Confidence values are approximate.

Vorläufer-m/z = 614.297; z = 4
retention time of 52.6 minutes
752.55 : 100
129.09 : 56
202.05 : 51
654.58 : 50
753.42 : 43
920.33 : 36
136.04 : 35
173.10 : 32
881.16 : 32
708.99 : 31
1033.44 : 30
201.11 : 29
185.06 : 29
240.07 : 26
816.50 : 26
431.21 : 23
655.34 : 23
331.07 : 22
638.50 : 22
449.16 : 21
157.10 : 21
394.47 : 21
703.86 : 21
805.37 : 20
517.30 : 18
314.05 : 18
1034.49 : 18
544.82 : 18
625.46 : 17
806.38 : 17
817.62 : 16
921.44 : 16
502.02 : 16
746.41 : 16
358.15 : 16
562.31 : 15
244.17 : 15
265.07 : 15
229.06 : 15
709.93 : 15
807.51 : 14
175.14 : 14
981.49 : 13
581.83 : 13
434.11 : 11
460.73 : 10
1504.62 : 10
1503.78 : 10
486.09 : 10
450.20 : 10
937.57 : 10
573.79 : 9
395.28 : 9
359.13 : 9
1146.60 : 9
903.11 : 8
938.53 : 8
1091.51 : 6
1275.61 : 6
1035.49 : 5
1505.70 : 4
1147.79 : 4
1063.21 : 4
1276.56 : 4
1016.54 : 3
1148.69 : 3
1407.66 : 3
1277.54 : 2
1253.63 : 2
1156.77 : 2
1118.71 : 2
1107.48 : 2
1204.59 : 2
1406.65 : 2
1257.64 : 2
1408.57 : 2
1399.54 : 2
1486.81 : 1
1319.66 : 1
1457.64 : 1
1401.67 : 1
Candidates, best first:
  SNEYSIEKPMEILDQDKQMR (confident, 99%)
Modified residues: none
Intensity explained: 60%
Bond coverage: 16 of 19
Observed mass: 2453.159 Da
Order taken from the database: S1-N2, Q15-D16, Q18-M19
Peak annotations:
136.04	imm. Y
157.10	y1-H2O
175.14	y1
185.06	b2-NH3
202.05	b2
314.05	b3-NH3
331.07	b3
434.11	y3
460.73	y7²⁺
502.02	y12³⁺
517.30	y8²⁺
544.82	y13³⁺
562.31	y4
573.79	y9²⁺
625.46	y15³⁺
638.50	y10²⁺
654.58	y16³⁺ or b11²⁺
703.86	y11²⁺
708.99	y17³⁺
752.55	y12²⁺
805.37	y6
816.50	y13²⁺ or b14-H2O²⁺
881.16	y14²⁺
920.33	y7
921.44	y7 M+1
937.57	y15²⁺
981.49	y16²⁺
1016.54	y8-NH3
1033.44	y8
1034.49	y8 M+1
1146.60	y9
1147.79	y9 M+1
1275.61	y10
1276.56	y10 M+1
1406.65	y11
1503.78	y12
1504.62	y12 M+1

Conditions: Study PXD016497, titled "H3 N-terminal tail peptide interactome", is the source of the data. Origin (species): Xenopus laevis. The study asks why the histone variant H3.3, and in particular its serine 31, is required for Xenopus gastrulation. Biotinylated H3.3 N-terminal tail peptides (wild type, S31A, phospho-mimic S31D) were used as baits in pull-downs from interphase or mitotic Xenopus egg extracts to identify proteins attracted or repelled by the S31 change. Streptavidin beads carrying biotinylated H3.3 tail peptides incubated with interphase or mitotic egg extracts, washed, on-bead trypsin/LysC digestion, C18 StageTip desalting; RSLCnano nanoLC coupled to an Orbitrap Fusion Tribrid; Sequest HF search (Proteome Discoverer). Recorded for this sample: material: egg extract; extract: biotinylated H3.3 N-terminal tail peptide pull-down, streptavidin beads. Proteins were digested with trypsin. Fragmentation was carried out by HCD. Fragment masses are of low resolution, good to about 0.5 m/z.